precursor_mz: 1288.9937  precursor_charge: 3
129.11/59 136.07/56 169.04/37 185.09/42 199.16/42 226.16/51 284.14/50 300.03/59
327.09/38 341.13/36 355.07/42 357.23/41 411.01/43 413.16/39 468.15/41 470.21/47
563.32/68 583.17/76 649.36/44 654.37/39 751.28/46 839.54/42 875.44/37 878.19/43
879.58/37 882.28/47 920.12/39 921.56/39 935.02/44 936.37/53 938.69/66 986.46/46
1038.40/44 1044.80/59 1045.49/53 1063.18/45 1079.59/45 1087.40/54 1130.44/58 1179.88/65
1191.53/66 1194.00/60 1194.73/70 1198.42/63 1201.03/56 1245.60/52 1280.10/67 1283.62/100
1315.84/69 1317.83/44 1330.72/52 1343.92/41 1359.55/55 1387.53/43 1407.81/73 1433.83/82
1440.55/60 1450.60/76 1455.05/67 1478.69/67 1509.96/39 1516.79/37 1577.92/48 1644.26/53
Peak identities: {"563.32": "y5", "1045.49": "y10", "1407.81": "y14", "1478.69": "y15 +A", "1577.92": "y16 +V", "470.21": "b4", "1433.83": "b12", "938.69": "b16²⁺", "1044.80": "b18²⁺ +PD", "1194.00": "b21²⁺ +EAV", "129.11": "y1-H2O", "199.16": "a2", "136.07": "Y immonium"}
Best candidate: LLQDFFNGRDLNKSINPDEAVAYGAAVQAAILMGDK - 90%
Modifications: none; Molecular formula: C171H270N46O54S; Error: +2.0 ppm; Bonds covered: 9 of 35; Precursor neutral mass: 3863.959 Da; Order not shown by the fragments: L1-D4, F5-N12, K13-N16, P17-D18, E19-A20, Y23-A26, V27-I31, L32-K36

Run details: Source organism: Mus musculus. Sample details: strain: Swiss; material: embryonic cerebral cortex lysate; time: embryonic day 13.5; extract: Strep-Tactin pull-down, on-bead tryptic digest. The protease used was trypsin. Spectra were acquired by HCD fragmentation; the instrument was Orbitrap Fusion. MS2 resolution: low (0.5 m/z tolerance).